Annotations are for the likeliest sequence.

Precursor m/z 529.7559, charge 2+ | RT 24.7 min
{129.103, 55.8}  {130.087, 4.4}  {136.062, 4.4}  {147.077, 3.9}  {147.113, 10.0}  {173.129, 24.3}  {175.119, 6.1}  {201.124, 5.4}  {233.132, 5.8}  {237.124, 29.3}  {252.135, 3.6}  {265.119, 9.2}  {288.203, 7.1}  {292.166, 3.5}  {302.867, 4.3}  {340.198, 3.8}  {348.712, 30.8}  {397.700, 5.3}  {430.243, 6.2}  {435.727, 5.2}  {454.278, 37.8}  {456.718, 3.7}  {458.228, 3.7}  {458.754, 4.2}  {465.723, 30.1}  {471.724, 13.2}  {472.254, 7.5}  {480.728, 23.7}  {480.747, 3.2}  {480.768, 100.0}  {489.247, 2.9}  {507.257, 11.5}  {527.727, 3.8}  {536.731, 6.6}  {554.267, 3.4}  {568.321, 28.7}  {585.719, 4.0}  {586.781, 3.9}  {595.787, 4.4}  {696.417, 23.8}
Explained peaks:
mz,ion
175.119,y1 +R
288.203,y2 +L
397.700,y6^2
265.119,b2 +TY
507.257,b4 +KN
454.278,y4-98
568.321,y5-98
696.417,y6-98
348.712,y6-98^2
430.243,y7-98^2
489.247,b4-18
237.124,a2
480.768,parent-98^2
292.166,internal YK
340.198,internal KNP
Putative IDs: {"TYKNPS[Phospho]LR": "99%"}
Calculated mass: 1057.4958 Da | Precursor mass error: +1.4 ppm | Matched intensity: 56% | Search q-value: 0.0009 | Taxon: Homo sapiens | Precursor neutral mass: 1057.497 Da | Stretches of unproven order: T1-Y2, K3-N4, P5-S6

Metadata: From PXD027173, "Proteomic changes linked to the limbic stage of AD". Source organism: Homo sapiens. Postmortem brain regions affected in the limbic stage of Alzheimer's disease (Braak III-IV) were compared with control brains by global proteomics, acetylation stoichiometry and phosphoproteomics. The regions are total hippocampus, CA1, entorhinal cortex and perirhinal cortex. Only 7 runs are deposited here, all from Alzheimer's disease tissue, mostly phosphoproteome runs. The sample: material: brain tissue, entorhinal cortex; clinical group: Alzheimer's disease (Braak stage III-IV); extract: Fe(III)-IMAC phosphopeptide enrichment. Digestion of the proteins employed trypsin. Precursors were fragmented using HCD; instrument: Q Exactive HF.